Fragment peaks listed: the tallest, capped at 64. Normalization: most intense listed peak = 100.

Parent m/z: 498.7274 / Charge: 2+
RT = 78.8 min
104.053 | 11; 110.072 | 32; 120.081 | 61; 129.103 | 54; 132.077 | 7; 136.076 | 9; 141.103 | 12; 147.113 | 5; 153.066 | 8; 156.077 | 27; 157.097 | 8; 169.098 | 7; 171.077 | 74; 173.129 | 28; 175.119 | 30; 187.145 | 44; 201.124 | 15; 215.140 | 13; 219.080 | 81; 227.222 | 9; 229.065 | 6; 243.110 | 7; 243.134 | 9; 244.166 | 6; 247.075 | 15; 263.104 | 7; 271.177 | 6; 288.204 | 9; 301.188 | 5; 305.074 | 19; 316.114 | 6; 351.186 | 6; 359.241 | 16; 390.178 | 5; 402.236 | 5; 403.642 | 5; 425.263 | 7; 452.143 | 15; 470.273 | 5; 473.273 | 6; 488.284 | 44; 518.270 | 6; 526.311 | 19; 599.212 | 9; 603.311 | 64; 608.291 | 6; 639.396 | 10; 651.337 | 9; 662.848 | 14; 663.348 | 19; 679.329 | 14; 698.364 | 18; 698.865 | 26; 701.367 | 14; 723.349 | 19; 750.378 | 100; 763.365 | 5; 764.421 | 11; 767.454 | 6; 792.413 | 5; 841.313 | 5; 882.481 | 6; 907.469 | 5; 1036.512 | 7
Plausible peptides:
* DMFDEALR - firm, 99%
Error: +2.0 ppm | Cleavages seen: 6 of 7 | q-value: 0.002 | Protein match: DNA replication licensing factor MCM4 (mcm4, Q6NZV2) | Location: 820-827 | Protein's organism: Danio rerio | Residues whose order the peaks leave open: D1-M2
Assigned peaks:
- M immonium, 104.053
- F immonium, 120.081
- y1, 175.119
- a2, 219.080
- b2-H2O, 229.065
- b2, 247.075
- y2-NH3, 271.177
- y2, 288.204
- DEA internal, 316.114
- y3, 359.241
- y4-H2O, 470.273
- y4, 488.284
- y5, 603.311
- y6, 750.378

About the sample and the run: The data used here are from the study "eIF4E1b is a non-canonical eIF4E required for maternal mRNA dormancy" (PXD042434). Source organism: Danio rerio. The digesting enzyme was trypsin. Fragmented using HCD.